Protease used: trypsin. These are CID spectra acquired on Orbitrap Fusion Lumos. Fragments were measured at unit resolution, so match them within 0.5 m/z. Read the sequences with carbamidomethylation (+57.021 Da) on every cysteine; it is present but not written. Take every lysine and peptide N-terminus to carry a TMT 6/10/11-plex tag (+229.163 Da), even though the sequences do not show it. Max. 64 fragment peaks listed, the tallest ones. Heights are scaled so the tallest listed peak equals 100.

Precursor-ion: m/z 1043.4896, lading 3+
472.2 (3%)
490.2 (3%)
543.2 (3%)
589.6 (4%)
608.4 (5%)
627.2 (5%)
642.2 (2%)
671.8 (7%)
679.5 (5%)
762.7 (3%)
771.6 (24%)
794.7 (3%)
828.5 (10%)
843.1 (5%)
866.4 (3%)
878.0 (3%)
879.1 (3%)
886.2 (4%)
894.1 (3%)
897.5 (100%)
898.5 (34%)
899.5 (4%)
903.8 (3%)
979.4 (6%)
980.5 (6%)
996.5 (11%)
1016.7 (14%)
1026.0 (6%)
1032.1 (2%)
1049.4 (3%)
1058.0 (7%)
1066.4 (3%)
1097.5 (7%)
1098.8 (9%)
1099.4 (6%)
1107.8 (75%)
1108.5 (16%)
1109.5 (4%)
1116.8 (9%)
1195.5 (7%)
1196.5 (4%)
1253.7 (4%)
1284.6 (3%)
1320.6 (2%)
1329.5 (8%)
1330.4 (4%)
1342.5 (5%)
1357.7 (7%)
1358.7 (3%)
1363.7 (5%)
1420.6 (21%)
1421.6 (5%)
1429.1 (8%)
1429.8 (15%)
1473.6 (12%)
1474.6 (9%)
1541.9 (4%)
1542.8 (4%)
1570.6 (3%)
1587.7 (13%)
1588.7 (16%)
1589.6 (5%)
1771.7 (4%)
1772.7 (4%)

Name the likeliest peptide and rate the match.
ECTMDLSEFMNPSPYTVPQEASLPR (high)

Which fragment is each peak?
y4 472.2
y5 543.2
y12 2+ 679.5
y14 2+ 771.6
y15 2+ 828.5
b12 2+ 843.1
b5 866.4
y16 2+ 894.1
y8 897.5
y8 13C 898.5
b6 979.4
y9 996.5
b15 2+ 1016.7
y18 2+ 1032.1
b16-H2O 2+ 1058.0
b7 1066.4
y10 1097.5
b17-H2O 2+ 1107.8
b17 2+ 1116.8
b8 1195.5
b8 13C 1196.5
b20-H2O 2+ 1284.6
b21 2+ 1329.5
b9 1342.5
y12 1357.7
y12 13C 1358.7
b22-H2O 2+ 1363.7
b23-H2O 2+ or b23-NH3 2+ 1420.6
b23 2+ 1429.1
b10 1473.6
b10 13C 1474.6
y14 1541.9
y14 13C 1542.8
b11-NH3 1570.6
b11 1587.7
b11 13C 1588.7
b13 1771.7
b13 13C 1772.7

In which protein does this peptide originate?
H(+)/Cl(-) exchange transporter 7 (CLCN7, P51798), residues 732 to 756.

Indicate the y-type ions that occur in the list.
y4, y5, y8, y9, y10, y12, y14, y15, y16 and y18.